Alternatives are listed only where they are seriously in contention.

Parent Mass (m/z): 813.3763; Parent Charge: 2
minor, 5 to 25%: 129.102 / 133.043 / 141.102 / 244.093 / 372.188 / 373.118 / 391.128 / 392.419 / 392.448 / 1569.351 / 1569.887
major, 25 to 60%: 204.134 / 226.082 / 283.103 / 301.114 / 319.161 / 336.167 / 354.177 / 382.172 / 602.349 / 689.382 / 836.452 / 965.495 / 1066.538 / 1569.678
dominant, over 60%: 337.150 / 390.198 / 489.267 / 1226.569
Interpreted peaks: y2 319.161; y3 390.198; y4 489.267; y5 602.349; y6 689.382; y7 836.452; y8 965.495; y9 1066.538; y10 1226.569; b2 244.093; b3 301.114; y1-H2O 129.102; y3-H2O 372.188; b2-H2O 226.082; b3-H2O 283.103; b4-H2O 382.172; int. C(+57.02)TE-H2O 373.118; int. C(+57.02)TE 391.128; immonium C(cam) 133.043
Interpretation: ENGVC(+57.02)TEFSLVAD(+57.02)K
Confidence: tentative
Lower-ranked matches: ENGVC(+57.02)TEFSLVADK(+57.02) [doubtful]
Localization is not certain.
Observed mass: 1624.738 Da

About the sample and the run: Material from Rattus norvegicus was analysed. The digestion used trypsin.